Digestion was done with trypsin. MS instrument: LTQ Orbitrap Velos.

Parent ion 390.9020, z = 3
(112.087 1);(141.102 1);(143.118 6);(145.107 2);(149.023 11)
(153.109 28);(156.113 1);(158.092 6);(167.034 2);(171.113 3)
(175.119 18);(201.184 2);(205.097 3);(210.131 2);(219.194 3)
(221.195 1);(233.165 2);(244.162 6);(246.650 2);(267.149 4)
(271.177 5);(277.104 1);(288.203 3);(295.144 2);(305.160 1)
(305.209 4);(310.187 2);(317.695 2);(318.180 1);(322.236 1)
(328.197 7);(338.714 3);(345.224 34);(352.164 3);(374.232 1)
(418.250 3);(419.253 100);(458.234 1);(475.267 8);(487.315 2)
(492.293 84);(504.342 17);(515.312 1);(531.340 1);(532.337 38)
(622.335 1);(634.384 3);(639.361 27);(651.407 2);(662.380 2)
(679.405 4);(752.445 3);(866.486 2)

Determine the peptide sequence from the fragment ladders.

A precursor at m/z 390.9020 with charge 3+ means a neutral mass of 1169.684 Da.

For the y series, read from the C-terminus and start from water plus a proton (19.018):
y1 175.119: +156.101 = R
y2 288.203: +113.084 = L/I
y3 345.224: +57.021 = G
y4 492.293: +147.069 = F
y5 639.361: +147.068 = F
y6 752.445: +113.084 = L/I
From the final y ion to the whole peptide (MH+): 418.25 = N with the terminal +304.21

b ladder from the N-terminus, baseline proton = 1.007:
b1 419.253: +418.246 = N with the terminal +304.21
b2 532.337: +113.084 = L/I
b3 679.405: +147.068 = F

Assigned peptide (+304.21)-NLFFGIR, theoretical mass 1169.686 Da. These steps cannot tell L from I.

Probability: 99%
Ion assignments:
y1: 175.119
y2: 288.203
y3: 345.224
y4: 492.293
y4++: 246.650
y5: 639.361
y6: 752.445
b1: 419.253
b2: 532.337
b3: 679.405
y1-NH3: 158.092
y2-NH3: 271.177
y3-NH3: 328.197
y4-NH3: 475.267
y5-NH3: 622.335
b2-NH3: 515.312
b3-NH3: 662.380
a2: 504.342
a3: 651.407
int(GI-CO): 143.118
int(GI): 171.113
int(FG): 205.097
int(FF-CO): 267.149
int(FF): 295.144
int(FGI): 318.180
int(FFG): 352.164
imm R-NH3: 112.087